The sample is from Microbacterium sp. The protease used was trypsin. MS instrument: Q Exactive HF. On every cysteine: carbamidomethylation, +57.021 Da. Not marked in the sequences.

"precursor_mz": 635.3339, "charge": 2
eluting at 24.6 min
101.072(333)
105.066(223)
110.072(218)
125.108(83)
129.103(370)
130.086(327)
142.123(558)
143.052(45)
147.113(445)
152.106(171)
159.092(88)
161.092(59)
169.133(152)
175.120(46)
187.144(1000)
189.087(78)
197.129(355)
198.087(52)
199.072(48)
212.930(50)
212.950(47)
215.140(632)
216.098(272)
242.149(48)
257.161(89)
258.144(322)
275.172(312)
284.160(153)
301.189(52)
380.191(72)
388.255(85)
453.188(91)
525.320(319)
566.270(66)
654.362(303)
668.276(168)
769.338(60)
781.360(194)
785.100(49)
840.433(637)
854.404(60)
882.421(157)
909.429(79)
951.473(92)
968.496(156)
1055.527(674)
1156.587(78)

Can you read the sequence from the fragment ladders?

Precursor m/z 635.3339, charge 2+, neutral mass 1268.653 Da.

From a start of water plus a proton (19.018), the y ions read from the C-terminal end:
y1 147.113: +128.095 = K
y2 275.172: +128.059 = Q
y3 388.255: +113.083 = L/I
y4 525.320: +137.065 = H
y5 654.362: +129.042 = E
y6 840.433: +186.071 = W
y7 968.496: +128.063 = Q
y8 1055.527: +87.031 = S
y9 1156.587: +101.060 = T
Subtract the last y ion from the whole peptide (MH+): 113.07 = L/I

Reading from the N-terminal end, the b series starts at a proton (1.007):
b2 215.140: +214.133 = a gap that may be L/I + T (this step gives no order)
b? 882.421: +667.281 = a gap of unknown composition
Going from the last b ion to the whole peptide (MH+ minus water): 369.23 = a gap of unknown composition

The sequence assigned to this spectrum is LTSQWEHIQK, and its computed mass is 1268.651 Da. Note that the steps do not separate L from I.

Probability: 99%
Explained peaks: 147.11 is y1, 275.17 is y2, 388.26 is y3, 525.32 is y4, 654.36 is y5, 840.43 is y6, 968.50 is y7, 1055.53 is y8, 1156.59 is y9, 215.14 is b2, 882.42 is b7, 129.10 is y1-H2O, 130.09 is y1-NH3, 257.16 is y2-H2O, 258.14 is y2-NH3, 951.47 is y7-NH3, 197.13 is b2-H2O, 284.16 is b3-H2O, 187.14 is a2, 161.09 is int(TS-CO), 189.09 is int(TS), 198.09 is int(SQ-H2O), 216.10 is int(SQ), 242.15 is int(IQ), 380.19 is int(EHI), 453.19 is int(WEH), 566.27 is int(WEHI), 101.07 is immonium Q, 110.07 is immonium H, 159.09 is immonium W